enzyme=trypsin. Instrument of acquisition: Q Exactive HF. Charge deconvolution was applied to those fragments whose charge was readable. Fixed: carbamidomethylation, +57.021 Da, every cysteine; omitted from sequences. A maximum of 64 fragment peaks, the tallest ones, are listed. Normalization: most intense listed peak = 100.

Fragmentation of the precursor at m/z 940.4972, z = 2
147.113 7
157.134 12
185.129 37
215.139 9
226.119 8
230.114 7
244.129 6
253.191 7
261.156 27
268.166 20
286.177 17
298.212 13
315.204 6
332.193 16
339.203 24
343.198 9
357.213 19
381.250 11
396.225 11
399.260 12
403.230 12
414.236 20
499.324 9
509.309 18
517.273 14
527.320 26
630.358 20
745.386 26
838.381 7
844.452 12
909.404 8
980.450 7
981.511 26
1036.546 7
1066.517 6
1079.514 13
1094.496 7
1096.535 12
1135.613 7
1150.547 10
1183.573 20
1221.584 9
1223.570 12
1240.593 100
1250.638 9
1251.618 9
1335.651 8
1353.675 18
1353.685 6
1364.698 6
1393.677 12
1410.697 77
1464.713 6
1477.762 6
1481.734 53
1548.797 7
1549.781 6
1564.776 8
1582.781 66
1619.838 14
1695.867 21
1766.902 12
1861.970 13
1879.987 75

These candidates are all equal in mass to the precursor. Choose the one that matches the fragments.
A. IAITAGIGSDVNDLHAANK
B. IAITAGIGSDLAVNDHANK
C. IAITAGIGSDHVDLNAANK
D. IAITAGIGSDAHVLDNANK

C, IAITAGIGSDHVDLNAANK.

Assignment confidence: 99%
Fragment matches: {"147.11": "y1", "157.13": "a2", "185.13": "b2", "215.14": "int IT", "230.11": "int TAG", "244.13": "y2-17", "261.16": "y2", "268.17": "int AIT-18", "286.18": "int AIT", "298.21": "b3", "332.19": "y3", "343.20": "int ITAG", "357.21": "int AITA", "381.25": "b4-18", "399.26": "b4", "403.23": "y4", "499.32": "a6", "509.31": "b6-18", "517.27": "y5", "527.32": "b6", "630.36": "y6", "745.39": "y7", "844.45": "y8", "981.51": "y9", "1036.55": "b11", "1079.51": "y10-17", "1096.54": "y10", "1135.61": "b12", "1183.57": "y11", "1223.57": "y12-17", "1240.59": "y12", "1250.64": "b13", "1353.68": "y13", "1393.68": "y14-17", "1410.70": "y14", "1464.71": "y15-17", "1477.76": "b15", "1481.73": "y15", "1548.80": "b16", "1564.78": "y16-18", "1582.78": "y16", "1619.84": "b17", "1695.87": "y17", "1766.90": "y18", "1879.99": "precursor"}